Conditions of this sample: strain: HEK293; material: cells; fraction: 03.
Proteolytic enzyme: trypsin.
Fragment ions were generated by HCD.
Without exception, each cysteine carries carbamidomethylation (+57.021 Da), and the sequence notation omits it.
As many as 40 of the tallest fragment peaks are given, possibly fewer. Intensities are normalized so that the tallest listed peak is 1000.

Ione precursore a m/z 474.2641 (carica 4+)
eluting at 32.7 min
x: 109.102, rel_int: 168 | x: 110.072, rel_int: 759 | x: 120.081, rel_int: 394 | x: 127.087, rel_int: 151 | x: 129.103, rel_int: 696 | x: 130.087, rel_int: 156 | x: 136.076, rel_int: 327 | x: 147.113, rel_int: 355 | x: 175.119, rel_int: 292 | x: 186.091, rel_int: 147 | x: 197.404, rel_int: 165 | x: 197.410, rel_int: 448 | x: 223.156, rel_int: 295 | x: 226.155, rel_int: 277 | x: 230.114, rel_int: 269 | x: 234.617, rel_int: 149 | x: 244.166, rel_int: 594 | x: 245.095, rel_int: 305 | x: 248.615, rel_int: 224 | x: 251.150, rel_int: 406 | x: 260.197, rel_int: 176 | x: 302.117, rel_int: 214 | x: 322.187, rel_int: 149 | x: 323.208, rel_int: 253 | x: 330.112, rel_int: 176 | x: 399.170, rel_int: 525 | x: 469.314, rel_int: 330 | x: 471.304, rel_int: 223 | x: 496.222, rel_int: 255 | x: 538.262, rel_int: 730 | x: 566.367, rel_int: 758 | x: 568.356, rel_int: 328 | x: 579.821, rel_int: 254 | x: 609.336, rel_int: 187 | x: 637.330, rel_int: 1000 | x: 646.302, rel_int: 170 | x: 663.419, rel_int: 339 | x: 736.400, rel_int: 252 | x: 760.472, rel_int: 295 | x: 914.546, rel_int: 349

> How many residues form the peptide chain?
Residue count: 18.

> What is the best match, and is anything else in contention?
HISAEVVPM[+15.9949]GPPPPPKPK (99%)

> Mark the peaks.
b6 (637.33) | immonium H (110.07) | y5 (566.37) | b5 (538.26) | y1-H2O (129.10) | y2 (244.17) | internal PM[+15.9949]GP (399.17) | b2 (251.15) | y1 (147.11) | y9 (914.55) | y6 (663.42) | y4 (469.31) | internal PM[+15.9949] (245.10) | y7 (760.47) | a2 (223.16) | y2-H2O (226.16) | internal PM[+15.9949]GPP (496.22) | y11 2+ (579.82) | internal PPK (323.21) | b7 (736.40) | internal PM[+15.9949]G (302.12) | a6 (609.34) | y1-NH3 (130.09)

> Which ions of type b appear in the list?
b2, b5, b6 and b7.